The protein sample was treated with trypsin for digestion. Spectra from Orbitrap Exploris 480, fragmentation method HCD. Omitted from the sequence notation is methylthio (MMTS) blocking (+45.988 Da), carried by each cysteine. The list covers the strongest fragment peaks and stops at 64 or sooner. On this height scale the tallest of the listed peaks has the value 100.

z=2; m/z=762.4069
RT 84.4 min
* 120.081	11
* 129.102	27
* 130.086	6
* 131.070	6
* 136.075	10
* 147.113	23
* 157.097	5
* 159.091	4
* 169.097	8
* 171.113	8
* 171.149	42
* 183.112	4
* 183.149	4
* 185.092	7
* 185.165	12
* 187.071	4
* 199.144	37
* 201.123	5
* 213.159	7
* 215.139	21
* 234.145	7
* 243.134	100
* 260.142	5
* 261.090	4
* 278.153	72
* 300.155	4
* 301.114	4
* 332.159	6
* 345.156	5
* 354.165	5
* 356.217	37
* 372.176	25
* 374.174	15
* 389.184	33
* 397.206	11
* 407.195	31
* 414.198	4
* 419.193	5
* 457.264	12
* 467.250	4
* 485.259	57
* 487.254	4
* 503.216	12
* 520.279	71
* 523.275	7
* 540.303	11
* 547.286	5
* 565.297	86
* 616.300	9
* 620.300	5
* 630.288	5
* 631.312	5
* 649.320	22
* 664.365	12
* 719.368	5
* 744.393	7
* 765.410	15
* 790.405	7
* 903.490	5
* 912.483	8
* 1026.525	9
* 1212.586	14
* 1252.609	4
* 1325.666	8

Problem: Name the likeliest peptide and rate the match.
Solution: VVIGENFTVPAYSK (almost certain)

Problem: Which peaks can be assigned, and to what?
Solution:
- 120.081: imm. F
- 129.102: y(1)-H2O
- 130.086: y(1)-NH3
- 136.075: imm. Y
- 147.113: y(1)
- 171.149: a(2)
- 199.144: b(2)
- 234.145: y(2)
- 300.155: internal IGE
- 301.114: internal GEN
- 332.159: internal PAY
- 397.206: y(3)
- 414.198: internal IGEN
- 419.193: internal PAYS
- 547.286: y(5)-H2O
- 565.297: y(5)
- 664.365: y(6)
- 765.410: y(7)
- 912.483: y(8)
- 1026.525: y(9)
- 1212.586: y(11)
- 1325.666: y(12)

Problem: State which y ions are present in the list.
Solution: y1, y2, y3, y5, y6, y7, y8, y9, y11 and y12.

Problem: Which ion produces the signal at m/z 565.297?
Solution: You are looking at y(5) at m/z 565.297, which corresponds to the last 5 residues (PAYSK), charge 1+.

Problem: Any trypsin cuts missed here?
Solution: None present.